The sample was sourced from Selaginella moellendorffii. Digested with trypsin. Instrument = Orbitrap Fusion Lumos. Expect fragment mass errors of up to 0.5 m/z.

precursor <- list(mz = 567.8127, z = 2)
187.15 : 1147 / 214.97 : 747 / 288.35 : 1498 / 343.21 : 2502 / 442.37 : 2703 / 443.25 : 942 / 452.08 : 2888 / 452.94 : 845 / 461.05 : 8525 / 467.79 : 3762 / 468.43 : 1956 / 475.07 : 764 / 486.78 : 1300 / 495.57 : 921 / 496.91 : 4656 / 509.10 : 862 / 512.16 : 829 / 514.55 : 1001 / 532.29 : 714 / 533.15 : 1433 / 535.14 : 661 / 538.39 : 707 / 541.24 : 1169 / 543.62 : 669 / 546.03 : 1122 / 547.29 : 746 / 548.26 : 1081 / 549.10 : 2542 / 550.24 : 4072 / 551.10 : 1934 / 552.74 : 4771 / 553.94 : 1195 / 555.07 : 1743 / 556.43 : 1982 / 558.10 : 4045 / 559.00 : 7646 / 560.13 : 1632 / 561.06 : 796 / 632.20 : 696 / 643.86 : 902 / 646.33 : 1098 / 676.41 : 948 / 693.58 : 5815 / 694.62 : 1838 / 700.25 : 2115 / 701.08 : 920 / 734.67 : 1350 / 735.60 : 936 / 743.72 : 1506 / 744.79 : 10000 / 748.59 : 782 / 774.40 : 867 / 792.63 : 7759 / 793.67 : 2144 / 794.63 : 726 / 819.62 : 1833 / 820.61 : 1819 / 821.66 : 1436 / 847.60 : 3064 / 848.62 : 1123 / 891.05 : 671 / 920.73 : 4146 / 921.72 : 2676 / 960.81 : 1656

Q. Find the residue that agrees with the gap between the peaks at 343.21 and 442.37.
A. The separation is 99.16, consistent with valine (V) at residue mass 99.07.

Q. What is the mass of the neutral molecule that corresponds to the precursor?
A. M = (m/z − 1.00728) × 2 = 1133.611 Da.

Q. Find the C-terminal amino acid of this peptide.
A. R, arginine.

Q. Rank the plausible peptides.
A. DVQVEYLLR
Match confidence: 0.98
Next best: none close

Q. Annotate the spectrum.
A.
mz,ion
461.05,y7(2+)
792.63,y6
559.00,prec-H2O(2+)
693.58,y5
920.73,y7
847.60,b7
442.37,b4
921.72,y7 M+1
343.21,b3
793.67,y6 M+1
694.62,y5 M+1
819.62,a7
288.35,y2
848.62,b7 M+1
443.25,b4 M+1